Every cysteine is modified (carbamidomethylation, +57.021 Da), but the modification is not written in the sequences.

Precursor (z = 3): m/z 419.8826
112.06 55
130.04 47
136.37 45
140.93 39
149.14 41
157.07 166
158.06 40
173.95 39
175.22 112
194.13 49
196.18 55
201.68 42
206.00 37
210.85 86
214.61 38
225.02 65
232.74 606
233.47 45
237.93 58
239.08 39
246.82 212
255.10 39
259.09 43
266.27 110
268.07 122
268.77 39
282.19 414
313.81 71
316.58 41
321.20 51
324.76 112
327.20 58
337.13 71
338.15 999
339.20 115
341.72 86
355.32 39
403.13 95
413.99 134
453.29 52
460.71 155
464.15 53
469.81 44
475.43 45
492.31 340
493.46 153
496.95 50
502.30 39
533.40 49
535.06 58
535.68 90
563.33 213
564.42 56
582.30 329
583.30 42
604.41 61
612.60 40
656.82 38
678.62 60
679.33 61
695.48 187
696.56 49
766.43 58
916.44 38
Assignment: PRTHAIEDYR
Assignment confidence: 99%
Calculated mass: 1256.6262 Da; Error: -0.2 ppm; Matched intensity: 57%; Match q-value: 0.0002
Interpreted peaks: y1-H2O = 157.07; y1 = 175.22; b4 2+ = 246.82; b5 2+ = 282.19; y2-NH3 = 321.20; a3 = 327.20; y2 = 338.15; b3 = 355.32; b7 2+ = 403.13; precursor-H2O 3+ = 413.99; y3 = 453.29; b8 2+ = 460.71; b4 = 492.31; b4 M+1 = 493.46; b5 = 563.33; b5 M+1 = 564.42; y4 = 582.30; y4 M+1 = 583.30; y5 = 695.48; y5 M+1 = 696.56; y6 = 766.43

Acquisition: Species of origin: Methylorubrum extorquens PA1. Sample details: strain: PA1; material: bacterial cells. The sample was digested using trypsin. The mass spectrometer used was Orbitrap Fusion, with HCD as the fragmentation method. Low-resolution MS/MS; allow 0.5 m/z on fragment masses.